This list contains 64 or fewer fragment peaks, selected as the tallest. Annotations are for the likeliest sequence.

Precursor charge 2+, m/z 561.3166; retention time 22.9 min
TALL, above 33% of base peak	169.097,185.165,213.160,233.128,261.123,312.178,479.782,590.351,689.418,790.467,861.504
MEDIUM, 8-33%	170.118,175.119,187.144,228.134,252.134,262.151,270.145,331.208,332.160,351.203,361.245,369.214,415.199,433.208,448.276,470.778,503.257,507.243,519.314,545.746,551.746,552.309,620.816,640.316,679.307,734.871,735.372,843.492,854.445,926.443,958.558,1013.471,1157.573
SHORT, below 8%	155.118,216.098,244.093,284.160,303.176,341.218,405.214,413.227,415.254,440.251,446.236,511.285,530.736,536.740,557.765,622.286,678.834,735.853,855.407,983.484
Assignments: {"361.245": "y2", "448.276": "y3", "519.314": "y4", "590.351": "y5", "689.418": "y6", "790.467": "y7", "861.504": "y8", "958.558": "y9", "479.782": "y9^2", "261.123": "b2", "332.160": "b3", "433.208": "b4", "843.492": "y8-18", "470.778": "y9-18^2", "415.199": "b4-18", "233.128": "a2", "405.214": "a4", "552.309": "p-18^2", "169.097": "internal PA", "252.134": "internal PAT-18", "270.145": "internal PAT", "369.214": "internal PATV", "440.251": "internal PATVA", "511.285": "internal PATVAA"}
Sequence: YPATVAASK[+86.0368]K (prob. 85%)
Formula: C51H84N12O16
Calculated mass: 1120.6128 Da
Precursor error: +5.2 ppm
Explained intensity: 55%
Bond coverage: 8 of 9
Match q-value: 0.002
Precursor neutral mass: 1120.619 Da

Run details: Recorded for this sample: organism: Botrytis cinerea; strain: B05.10; material: mycelium; genotype: wild type; medium: YEPD; extract: anti-lactyllysine enriched tryptic peptides. Proteins were digested with trypsin. Tandem mass spectra were obtained on Q Exactive HF by means of HCD fragmentation.